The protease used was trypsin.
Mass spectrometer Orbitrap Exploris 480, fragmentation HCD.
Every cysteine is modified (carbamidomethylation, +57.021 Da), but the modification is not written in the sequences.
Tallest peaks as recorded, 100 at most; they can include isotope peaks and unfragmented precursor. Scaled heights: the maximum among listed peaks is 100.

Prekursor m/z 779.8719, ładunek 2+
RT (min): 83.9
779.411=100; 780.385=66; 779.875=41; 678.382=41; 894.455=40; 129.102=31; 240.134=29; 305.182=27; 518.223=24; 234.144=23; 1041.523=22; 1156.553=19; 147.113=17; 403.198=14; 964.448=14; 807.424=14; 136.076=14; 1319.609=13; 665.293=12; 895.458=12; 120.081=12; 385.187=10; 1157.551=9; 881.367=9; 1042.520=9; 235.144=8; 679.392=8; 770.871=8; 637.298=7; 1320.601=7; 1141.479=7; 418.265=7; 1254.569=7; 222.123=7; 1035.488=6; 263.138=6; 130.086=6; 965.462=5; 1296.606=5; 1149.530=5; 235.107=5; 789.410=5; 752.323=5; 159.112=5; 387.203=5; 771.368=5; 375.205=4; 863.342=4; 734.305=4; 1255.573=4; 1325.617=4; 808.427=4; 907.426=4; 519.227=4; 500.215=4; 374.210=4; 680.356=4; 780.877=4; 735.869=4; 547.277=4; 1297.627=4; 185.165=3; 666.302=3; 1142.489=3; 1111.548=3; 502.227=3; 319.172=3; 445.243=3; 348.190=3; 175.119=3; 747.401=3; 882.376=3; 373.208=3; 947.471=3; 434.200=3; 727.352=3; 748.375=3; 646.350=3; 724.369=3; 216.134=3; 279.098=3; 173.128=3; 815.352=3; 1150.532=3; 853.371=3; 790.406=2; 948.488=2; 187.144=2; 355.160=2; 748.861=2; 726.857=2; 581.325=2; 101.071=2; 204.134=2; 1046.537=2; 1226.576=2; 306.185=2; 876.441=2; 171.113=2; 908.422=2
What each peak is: 147.113 -> y1, 234.144 -> y2, 305.182 -> y3, 418.265 -> y4, 581.325 -> y5, 678.382 -> y6, 807.424 -> y7, 894.455 -> y8, 1041.523 -> y9, 1156.553 -> y10, 1319.609 -> y11, 240.134 -> b2, 403.198 -> b3, 518.223 -> b4, 665.293 -> b5, 752.323 -> b6, 881.367 -> b7, 1141.479 -> b9, 1254.569 -> b10, 129.102 -> y1-H2O, 130.086 -> y1-NH3, 216.134 -> y2-H2O, 789.410 -> y7-H2O, 876.441 -> y8-H2O, 222.123 -> b2-H2O, 385.187 -> b3-H2O, 500.215 -> b4-H2O, 375.205 -> a3, 637.298 -> a5, 853.371 -> a7, 1226.576 -> a10, 770.871 -> precursor-H2O^2, 779.875 -> precursor^2, 235.107 -> int. FS, 279.098 -> int. YD, 348.190 -> int. YIA, 374.210 -> int. PYI, 445.243 -> int. PYIA, 101.071 -> immonium Q, 120.081 -> immonium F, 136.076 -> immonium Y, 306.185 -> y3 13C, 519.227 -> b4 13C, 666.302 -> b5 13C, 771.368 -> precursor-H2O^2 13C, 790.406 -> y7-H2O 13C, 808.427 -> y7 13C, 882.376 -> b7 13C, 895.458 -> y8 13C, 1042.520 -> y9 13C, 1142.489 -> b9 13C, 1157.551 -> y10 13C, 1255.573 -> b10 13C, 1320.601 -> y11 13C
Sequence: (-17.03)-QKYDFSEPYIASK
Confidence: confident
PTMs: cyclisation to pyroglutamate on the N-terminus | Molecular formula: C73H103N15O23 | Mass error: -3.8 ppm | Explained intensity: 63% | Bond coverage: 11 of 12 | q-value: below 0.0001 | Precursor neutral mass: 1557.729 Da | Order taken from the database: Q1-K2
Probably mixed in: VYFNAGCTVLDSGR (2+, m/z 779.86): 175.119 -> y1, 263.138 -> b2, 319.172 -> y3, 434.200 -> y4, 646.350 -> y6, 747.401 -> y7, 907.426 -> y8, 964.448 -> y9, 1035.488 -> y10, 1149.530 -> y11, 1296.606 -> y12